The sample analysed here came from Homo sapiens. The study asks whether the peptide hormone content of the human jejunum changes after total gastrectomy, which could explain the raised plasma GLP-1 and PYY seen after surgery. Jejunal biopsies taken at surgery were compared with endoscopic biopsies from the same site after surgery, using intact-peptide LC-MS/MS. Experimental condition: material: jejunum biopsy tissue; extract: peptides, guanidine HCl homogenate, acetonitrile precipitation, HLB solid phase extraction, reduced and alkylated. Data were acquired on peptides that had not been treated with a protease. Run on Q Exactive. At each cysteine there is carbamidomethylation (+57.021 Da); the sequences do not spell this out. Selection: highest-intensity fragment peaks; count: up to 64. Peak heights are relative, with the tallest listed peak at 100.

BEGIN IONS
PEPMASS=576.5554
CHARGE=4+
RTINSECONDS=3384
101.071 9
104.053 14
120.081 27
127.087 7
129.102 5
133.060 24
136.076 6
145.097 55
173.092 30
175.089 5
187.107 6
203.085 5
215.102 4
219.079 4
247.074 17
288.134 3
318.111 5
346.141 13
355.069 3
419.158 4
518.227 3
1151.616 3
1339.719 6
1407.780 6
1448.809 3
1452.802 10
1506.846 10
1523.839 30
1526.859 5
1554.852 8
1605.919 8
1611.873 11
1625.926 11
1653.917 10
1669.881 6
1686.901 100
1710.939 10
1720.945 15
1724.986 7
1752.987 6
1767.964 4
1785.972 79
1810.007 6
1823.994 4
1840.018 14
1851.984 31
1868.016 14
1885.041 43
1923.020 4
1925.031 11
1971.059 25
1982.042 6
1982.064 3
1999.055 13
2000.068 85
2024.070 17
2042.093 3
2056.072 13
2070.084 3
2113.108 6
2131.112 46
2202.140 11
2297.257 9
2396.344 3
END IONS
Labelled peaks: 133.060 = y2 +GG, 1339.719 = y12, 1452.802 = y13 +L, 1523.839 = y14 +A, 1686.901 = y15 +Y, 1785.972 = y16 +V, 1885.041 = y17 +V, 2000.068 = y18 +D, 2131.112 = y19 +M, 2202.140 = y20 +A, 173.092 = b2 +TA, 419.158 = b4 +MD, 518.227 = b5 +V, 2024.070 = b18, 1669.881 = y15-NH3, 1767.964 = y16-H2O, 1868.016 = y17-NH3, 1982.064 = y18-H2O, 2113.108 = y19-H2O, 145.097 = a2, 175.089 = int. AM-CO, 187.107 = int. DV-CO, 203.085 = int. AM, 215.102 = int. DV, 219.079 = int. MD-CO, 247.074 = int. MD, 318.111 = int. AMD, 346.141 = int. MDV, 101.071 = imm. Q, 104.053 = imm. M, 120.081 = imm. F, 136.076 = imm. Y
Putative peptide: TAMDVVYALKRQGRTLYGFGG
Confidence in the match: very strong
Modifications: none | Molecular formula: C103H163N29O29S | Explained intensity: 71% | Cleavages seen: 11 of 20 | From protein: Histone H4 (H4C1, P62805) | Residues: 83-103 | Precursor neutral mass: 2302.192 Da